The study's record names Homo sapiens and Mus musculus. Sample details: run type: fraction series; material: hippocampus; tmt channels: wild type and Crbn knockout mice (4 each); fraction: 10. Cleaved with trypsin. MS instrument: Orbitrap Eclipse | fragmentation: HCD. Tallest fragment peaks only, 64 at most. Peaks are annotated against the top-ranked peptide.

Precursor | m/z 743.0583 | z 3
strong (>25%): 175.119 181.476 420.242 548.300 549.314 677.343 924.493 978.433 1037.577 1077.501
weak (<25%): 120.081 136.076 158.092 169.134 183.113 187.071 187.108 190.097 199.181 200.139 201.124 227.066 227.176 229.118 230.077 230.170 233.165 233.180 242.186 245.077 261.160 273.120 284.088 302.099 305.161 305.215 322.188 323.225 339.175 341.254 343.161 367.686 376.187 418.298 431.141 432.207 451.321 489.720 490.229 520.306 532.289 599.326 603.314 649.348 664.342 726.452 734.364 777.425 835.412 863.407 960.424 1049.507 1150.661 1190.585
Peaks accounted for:
y1+ +R 175.119
y2+ +F 322.188
y4+ +NI 549.314
y5+ +D 664.342
y6+ +I 777.425
y7+ +F 924.493
y8+ +L 1037.577
y9+ +L 1150.661
y15+++ 603.314
b1+ +(+304.21)-D 420.242
b2+ +Q 548.300
b3+ +E 677.343
b4+ +G 734.364
b5+ +Q(+0.98) 863.407
b6+ +D 978.433
b7+ +V 1077.501
b8+ +L 1190.585
y1-NH3+ 158.092
y2-NH3+ 305.161
y4-NH3+ 532.289
b6-H2O+ 960.424
a2+ 520.306
a3+ 649.348
a5+ 835.412
a7+ 1049.507
int. EG 187.071
int. LL-CO 199.181
int. ID-CO 201.124
int. LL 227.176
int. ID 229.118
int. DN 230.077
int. LF-CO 233.165
int. Q(+0.98)D 245.077
int. LF 261.160
int. GQ(+0.98)D 302.099
int. IDN 343.161
int. FID 376.187
int. EGQ(+0.98)D 431.141
int. FIDN 490.229
immonium F 120.081
tag ion 305.215
Best match: (+304.21)-DQEGQ(+0.98)DVLLFIDNIFR
ID confidence: 99%
Lower-ranked matches: nothing close
Molecular formula: C94[13C]7H156N22[15N]2O32 | Theoretical neutral mass: 2226.1493 Da | Precursor mass error: +1.7 ppm | Intensity explained: 79% | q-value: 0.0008 | Measured neutral mass: 2226.153 Da | Order taken from the database: N13-I14